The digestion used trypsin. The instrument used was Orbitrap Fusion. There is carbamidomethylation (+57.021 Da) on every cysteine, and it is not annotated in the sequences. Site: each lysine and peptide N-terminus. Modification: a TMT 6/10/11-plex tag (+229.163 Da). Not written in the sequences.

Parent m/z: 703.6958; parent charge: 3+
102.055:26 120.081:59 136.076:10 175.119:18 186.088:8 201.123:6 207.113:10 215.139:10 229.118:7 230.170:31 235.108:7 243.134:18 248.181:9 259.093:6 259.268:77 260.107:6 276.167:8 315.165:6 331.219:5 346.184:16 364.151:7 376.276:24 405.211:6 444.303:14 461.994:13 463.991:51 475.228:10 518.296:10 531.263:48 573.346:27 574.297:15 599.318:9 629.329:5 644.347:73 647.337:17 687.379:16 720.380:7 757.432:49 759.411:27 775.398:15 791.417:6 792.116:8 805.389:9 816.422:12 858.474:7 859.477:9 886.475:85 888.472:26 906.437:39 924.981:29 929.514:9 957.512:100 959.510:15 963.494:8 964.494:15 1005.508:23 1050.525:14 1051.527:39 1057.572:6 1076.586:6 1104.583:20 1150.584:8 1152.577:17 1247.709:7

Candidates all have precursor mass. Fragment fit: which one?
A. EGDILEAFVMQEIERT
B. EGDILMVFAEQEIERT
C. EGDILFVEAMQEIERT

It's A: EGDILEAFVMQEIERT. Ion matches (b and y): 14 for A, 9 for B and 9 for C.

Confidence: 0.99
Marked peaks:
- 957.51: b7
- 886.48: b6
- 644.35: b4
- 120.08: imm. F
- 757.43: b5
- 531.26: b3
- 906.44: y7
- 230.17: whole tag
- 102.06: y1-H2O
- 1005.51: y8
- 1104.58: b8
- 243.13: int. LE
- 1152.58: y9
- 647.34: y5
- 775.40: y6
- 215.14: int. LE-CO
- 518.30: y4
- 929.51: a7
- 276.17: y2
- 229.12: int. DI
- 1076.59: a8
- 201.12: int. DI-CO
- 405.21: y3
- 315.17: y5-H2O²⁺
- 260.11: int. MQ
- 629.33: y5-H2O
- 331.22: a1
Further peaks fit a co-eluting peptide: TLEEGQAVSFEIVEGNR/3 at m/z 703.03, with y1 175.12, y3 346.18, b2 444.30, y4 475.23, b3 573.35, y5 574.30, y6 687.38, b5 759.41, y7 816.42, y8 963.49, y9 1050.53, b8 1057.57